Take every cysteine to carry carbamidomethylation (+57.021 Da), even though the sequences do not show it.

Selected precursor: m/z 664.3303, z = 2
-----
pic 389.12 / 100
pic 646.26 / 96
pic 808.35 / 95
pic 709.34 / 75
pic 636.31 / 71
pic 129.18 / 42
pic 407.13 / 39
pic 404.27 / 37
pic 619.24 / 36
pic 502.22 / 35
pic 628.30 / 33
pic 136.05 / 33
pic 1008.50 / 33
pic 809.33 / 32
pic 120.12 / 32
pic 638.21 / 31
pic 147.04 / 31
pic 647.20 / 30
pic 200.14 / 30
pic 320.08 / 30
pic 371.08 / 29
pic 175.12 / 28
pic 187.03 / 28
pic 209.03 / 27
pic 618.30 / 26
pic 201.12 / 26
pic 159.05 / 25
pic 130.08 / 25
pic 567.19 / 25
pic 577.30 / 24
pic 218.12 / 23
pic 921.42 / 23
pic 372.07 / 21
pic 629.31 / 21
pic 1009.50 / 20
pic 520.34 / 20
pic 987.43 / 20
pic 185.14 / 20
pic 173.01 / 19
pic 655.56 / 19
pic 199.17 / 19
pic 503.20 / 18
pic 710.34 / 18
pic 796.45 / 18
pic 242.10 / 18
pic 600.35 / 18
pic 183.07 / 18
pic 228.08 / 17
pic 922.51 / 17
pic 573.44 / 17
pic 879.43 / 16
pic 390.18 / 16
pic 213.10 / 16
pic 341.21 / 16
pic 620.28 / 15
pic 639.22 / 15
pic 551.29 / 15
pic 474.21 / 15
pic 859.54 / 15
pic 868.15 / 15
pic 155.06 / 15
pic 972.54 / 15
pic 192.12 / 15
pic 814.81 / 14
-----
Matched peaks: 136.05 imm. Y, 147.04 y1, 192.12 b1, 200.14 y2-H2O, 218.12 y2, 320.08 b2, 389.12 b3-H2O, 404.27 y4, 407.13 b3, 502.22 b4-H2O, 520.34 b4, 567.19 y5, 619.24 b5, 638.21 y6, 639.22 y6 13C, 655.56 precursor-H2O^2, 709.34 y7, 710.34 y7 13C, 808.35 y8, 809.33 y8 13C, 921.42 y9, 922.51 y9 13C, 1008.50 y10, 1009.50 y10 13C
Rank 1: (+27.99)-YQSLVAAYGEAK
Reliability: 0.90
PTMs: formylation on the N-terminus
Theoretical neutral mass: 1326.6456 Da
Share of listed intensity explained: 46%
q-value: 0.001
Species: Homo sapiens
Neutral mass: 1326.646 Da
Order taken from the database: G9-E10

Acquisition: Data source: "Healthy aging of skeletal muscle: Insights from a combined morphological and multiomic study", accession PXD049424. Taxon: Homo sapiens. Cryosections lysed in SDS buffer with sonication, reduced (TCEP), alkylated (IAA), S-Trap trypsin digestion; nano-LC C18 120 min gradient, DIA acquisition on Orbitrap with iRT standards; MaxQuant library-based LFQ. The sample: material: skeletal muscle biopsy; clinical group: healthy (no neuromuscular disorder); extract: whole tissue protein lysate, tryptic digest. The proteins were cleaved with trypsin. Precursors were fragmented using HCD; instrument: Orbitrap Fusion Lumos. Fragment tolerance: 0.5 m/z.